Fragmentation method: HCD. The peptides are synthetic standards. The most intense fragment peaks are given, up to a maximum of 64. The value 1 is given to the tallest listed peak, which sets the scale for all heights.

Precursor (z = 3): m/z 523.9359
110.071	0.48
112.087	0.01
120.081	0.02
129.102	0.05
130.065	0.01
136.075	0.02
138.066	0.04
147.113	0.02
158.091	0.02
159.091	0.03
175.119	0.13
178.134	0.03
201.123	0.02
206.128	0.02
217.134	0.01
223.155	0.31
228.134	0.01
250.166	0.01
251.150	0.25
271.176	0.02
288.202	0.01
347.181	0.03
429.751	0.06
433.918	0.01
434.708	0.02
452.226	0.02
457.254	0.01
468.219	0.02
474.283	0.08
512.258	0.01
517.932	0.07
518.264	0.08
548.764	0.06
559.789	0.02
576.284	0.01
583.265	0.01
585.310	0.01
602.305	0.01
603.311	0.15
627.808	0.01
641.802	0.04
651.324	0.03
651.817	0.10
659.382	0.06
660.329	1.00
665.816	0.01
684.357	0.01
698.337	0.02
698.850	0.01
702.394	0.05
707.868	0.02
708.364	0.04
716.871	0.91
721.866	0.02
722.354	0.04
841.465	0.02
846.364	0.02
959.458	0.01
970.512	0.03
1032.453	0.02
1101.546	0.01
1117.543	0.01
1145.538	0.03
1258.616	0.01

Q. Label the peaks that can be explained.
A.
- y1 +R, 175.119
- y2 +L, 288.202
- y3 +W, 474.283
- y5 +VE, 702.394
- y6²⁺ +R, 429.751
- y8²⁺ +ME, 559.789
- y9²⁺ +S, 603.311
- y10²⁺ +N, 660.329
- y11²⁺ +L, 716.871
- b2 +HL, 251.150
- b4 +NS, 452.226
- b5 +M, 583.265
- b7²⁺ +ER, 434.708
- b9²⁺ +VE, 548.764
- b10²⁺ +W, 641.802
- y1-NH3, 158.091
- y2-NH3, 271.176
- y3-NH3, 457.254
- y4-H2O, 585.310
- y6-NH3, 841.465
- y7-NH3, 970.512
- y8-NH3, 1101.546
- y10-H2O²⁺, 651.324
- y10-NH3²⁺, 651.817
- y11-H2O²⁺, 707.868
- y11-NH3²⁺, 708.364
- b3-H2O, 347.181
- a2, 223.155
- precursor-H2O³⁺, 517.932
- precursor-NH3³⁺, 518.264
- int LN, 228.134
- imm. H, 110.071
- imm. R-NH3, 112.087
- imm. W, 159.091

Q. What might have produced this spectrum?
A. HLNSMERVEWLR
Estimated probability: 0.99
Not ruled out: none

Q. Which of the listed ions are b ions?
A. b2, b4, b5, b7, b9 and b10.

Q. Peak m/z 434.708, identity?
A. The peak at m/z 434.708 comes from b7²⁺, that is, the first 7 residues (HLNSMER), charge 2+.

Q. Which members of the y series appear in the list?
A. y1, y2, y3, y5, y6, y8, y9, y10 and y11.

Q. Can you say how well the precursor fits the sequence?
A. Theory gives m/z 523.9367; the error is then -1.5 ppm.